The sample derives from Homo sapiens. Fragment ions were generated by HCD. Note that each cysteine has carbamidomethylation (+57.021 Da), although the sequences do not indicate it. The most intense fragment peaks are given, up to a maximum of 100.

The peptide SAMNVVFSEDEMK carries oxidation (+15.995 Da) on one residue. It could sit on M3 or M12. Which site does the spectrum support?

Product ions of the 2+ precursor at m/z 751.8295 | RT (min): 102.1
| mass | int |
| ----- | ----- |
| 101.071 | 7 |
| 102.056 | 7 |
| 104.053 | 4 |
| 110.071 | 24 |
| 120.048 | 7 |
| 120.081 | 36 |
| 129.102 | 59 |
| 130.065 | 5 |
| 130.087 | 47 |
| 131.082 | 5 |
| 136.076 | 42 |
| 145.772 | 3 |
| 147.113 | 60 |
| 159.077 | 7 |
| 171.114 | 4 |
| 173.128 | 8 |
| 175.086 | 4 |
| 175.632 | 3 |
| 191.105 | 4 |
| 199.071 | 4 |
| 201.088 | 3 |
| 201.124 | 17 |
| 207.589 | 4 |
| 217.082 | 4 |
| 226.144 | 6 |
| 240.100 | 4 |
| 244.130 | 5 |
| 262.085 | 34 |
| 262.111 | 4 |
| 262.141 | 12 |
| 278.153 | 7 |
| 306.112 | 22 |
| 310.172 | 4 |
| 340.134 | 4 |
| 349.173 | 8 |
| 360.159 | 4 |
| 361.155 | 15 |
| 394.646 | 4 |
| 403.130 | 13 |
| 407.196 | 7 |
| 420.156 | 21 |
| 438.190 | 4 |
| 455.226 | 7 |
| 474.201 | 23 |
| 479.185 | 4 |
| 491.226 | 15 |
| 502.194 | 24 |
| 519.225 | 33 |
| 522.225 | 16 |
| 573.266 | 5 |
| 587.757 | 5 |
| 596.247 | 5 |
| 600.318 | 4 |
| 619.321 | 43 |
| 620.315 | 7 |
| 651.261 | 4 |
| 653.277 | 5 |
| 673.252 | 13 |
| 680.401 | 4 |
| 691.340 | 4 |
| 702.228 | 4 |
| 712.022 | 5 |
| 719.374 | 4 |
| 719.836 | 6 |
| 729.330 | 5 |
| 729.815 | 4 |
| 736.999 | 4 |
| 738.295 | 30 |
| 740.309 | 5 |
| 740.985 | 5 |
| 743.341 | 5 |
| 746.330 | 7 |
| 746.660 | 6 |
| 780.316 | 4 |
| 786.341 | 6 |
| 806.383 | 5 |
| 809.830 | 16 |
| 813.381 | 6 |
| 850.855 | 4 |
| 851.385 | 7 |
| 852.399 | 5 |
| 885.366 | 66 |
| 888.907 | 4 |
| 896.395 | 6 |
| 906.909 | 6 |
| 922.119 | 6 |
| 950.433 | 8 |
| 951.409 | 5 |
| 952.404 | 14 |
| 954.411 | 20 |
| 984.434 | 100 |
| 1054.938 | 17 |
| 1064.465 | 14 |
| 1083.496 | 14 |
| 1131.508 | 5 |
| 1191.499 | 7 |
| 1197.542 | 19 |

ion(s): b5 at 519.225, y7 at 885.366 and y8 at 984.434 | fits: M3 | does not fit: M12. So it is M3: SAM[Oxidation]NVVFSEDEMK.

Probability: 99%
Peak identities: 102.056: E immonium, 104.053: M immonium, 120.081: F immonium, 129.102: y1-H2O, 130.087: y1-NH3, 131.082: a2, 147.113: y1, 159.077: b2, 199.071: int(SE-H2O), 217.082: int(SE), 262.085: int(M[Oxidation]N), 278.153: y2, 306.112: b3, 361.155: int(M[Oxidation]NV), 403.130: b4-NH3, 407.196: y3, 420.156: b4, 455.226: b5-CH4SO, 491.226: a5, 502.194: b5-NH3, 519.225: b5, 522.225: y4, 651.261: y5, 738.295: y6, 852.399: b8, 885.366: y7, 984.434: y8, 1083.496: y9, 1197.542: y10